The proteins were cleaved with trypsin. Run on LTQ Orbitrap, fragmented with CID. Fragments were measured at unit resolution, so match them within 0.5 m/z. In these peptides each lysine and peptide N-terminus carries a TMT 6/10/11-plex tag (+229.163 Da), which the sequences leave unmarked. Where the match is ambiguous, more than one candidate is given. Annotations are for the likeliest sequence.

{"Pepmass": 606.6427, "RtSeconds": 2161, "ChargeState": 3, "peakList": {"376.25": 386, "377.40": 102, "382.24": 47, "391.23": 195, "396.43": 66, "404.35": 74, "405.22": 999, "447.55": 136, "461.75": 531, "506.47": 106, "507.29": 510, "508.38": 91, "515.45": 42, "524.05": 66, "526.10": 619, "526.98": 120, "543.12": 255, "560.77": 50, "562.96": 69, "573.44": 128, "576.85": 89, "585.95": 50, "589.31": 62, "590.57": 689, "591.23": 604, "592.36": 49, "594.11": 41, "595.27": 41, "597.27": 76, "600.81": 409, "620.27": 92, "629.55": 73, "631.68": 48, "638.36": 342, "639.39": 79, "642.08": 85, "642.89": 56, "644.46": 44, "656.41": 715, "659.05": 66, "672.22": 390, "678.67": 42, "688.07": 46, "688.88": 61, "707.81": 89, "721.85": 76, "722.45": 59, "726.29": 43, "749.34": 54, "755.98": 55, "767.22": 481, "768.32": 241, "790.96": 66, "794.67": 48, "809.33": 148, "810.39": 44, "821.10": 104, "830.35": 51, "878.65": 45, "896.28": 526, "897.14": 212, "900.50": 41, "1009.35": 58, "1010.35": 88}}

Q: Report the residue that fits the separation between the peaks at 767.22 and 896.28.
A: With a residue mass of 129.04, glutamate (E) matches the gap of 129.06.

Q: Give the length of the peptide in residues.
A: 11 residues.

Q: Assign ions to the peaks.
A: 376.25 -> y1, 507.29 -> y2, 767.22 -> y4, 896.28 -> y5, 1009.35 -> y6, 543.12 -> b3, 672.22 -> b4, 809.33 -> b5, 405.22 -> b5^2+, 461.75 -> b6^2+, 526.10 -> b7^2+, 590.57 -> b8^2+, 656.41 -> b9^2+, 721.85 -> b10^2+, 620.27 -> y3-18, 749.34 -> y4-18, 638.36 -> y3 or y8^2+, 600.81 -> parent-18^3+, 377.40 -> y1 isotope, 508.38 -> y2 isotope, 768.32 -> y4 isotope, 810.39 -> b5 isotope, 897.14 -> y5 isotope

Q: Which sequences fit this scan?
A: SPEEHLEEMMK
Probability correct: 99%
Other candidates: nothing close